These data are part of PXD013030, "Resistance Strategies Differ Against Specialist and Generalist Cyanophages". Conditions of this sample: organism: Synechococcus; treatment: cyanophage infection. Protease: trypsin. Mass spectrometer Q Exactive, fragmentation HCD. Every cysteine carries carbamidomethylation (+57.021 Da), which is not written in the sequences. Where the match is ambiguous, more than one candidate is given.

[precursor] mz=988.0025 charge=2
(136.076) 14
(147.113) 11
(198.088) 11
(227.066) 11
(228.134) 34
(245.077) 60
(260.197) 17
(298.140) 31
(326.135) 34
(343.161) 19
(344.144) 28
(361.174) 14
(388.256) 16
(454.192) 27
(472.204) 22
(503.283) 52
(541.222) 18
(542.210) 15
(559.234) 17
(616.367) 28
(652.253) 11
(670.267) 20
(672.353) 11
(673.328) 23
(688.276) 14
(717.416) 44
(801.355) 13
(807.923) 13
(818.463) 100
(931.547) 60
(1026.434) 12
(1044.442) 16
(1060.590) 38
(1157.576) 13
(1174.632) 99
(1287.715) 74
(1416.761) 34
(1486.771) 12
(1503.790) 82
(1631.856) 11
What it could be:
1. EDVQSELNEITTLDQLK [99%]
Mods: none
Molecular formula: C83H139N21O34
Theoretical neutral mass: 1973.9793 Da
Precursor mass error: +5.6 ppm
Bond coverage: 15 of 16
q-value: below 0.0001
Neutral mass: 1973.990 Da
Order not shown by the fragments: E1-D2
Matched peaks: y1 147.113; b2-H2O 227.066; int(VQ) 228.134; b2 245.077; y2 260.197; b3-H2O 326.135; int(DVQ) 343.161; b3 344.144; y3 388.256; b4-H2O 454.192; b4 472.204; y4 503.283; b5-H2O 541.222; b5-NH3 542.210; b5 559.234; y5 616.367; b6-H2O 670.267; b6 688.276; y6 717.416; b7 801.355; y14-NH3²⁺ 807.923; y7 818.463; y8 931.547; b9-H2O 1026.434; b9 1044.442; y9 1060.590; y10 1174.632; y11 1287.715; y12 1416.761; y13-NH3 1486.771; y13 1503.790; y14 1631.856